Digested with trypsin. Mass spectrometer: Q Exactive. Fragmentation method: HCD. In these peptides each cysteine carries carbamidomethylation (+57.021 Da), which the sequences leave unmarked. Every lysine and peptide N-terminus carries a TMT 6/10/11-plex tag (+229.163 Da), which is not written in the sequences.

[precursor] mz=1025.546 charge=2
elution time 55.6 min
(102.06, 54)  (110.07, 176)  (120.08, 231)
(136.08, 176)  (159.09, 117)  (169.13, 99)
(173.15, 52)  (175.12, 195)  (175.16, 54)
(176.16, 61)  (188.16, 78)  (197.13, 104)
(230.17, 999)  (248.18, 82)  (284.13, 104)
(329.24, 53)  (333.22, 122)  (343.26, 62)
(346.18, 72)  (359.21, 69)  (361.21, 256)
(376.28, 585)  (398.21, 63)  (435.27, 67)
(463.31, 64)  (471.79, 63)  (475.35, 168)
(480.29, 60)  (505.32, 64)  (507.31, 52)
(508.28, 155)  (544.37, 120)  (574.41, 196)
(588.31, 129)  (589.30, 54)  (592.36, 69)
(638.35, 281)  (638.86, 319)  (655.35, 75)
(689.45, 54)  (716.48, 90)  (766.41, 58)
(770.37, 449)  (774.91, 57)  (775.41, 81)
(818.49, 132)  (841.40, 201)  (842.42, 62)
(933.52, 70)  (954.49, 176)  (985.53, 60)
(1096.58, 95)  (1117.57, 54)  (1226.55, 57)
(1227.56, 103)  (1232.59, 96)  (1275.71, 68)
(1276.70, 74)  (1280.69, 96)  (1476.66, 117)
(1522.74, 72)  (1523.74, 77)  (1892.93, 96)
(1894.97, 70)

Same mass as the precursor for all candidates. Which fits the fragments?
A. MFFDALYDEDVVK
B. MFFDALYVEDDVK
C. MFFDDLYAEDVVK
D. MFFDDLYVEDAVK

MFFDALYDEDVVK, listed as A. Matches among the b and y ions: 17 for A, 12 for B, 12 for C and 7 for D.

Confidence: very likely, 90%
Assignments:
376.28: y_1
475.35: y_2
574.41: y_3
689.45: y_4
818.49: y_5
933.52: y_6
1096.58: y_7
1280.69: y_9
361.21: b_1
508.28: b_2
655.35: b_3
770.37: b_4
841.40: b_5
954.49: b_6
1117.57: b_7
1232.59: b_8
1476.66: b_10
333.22: a_1
480.29: a_2
102.06: imm E
120.08: imm F
136.08: imm Y
230.17: whole tag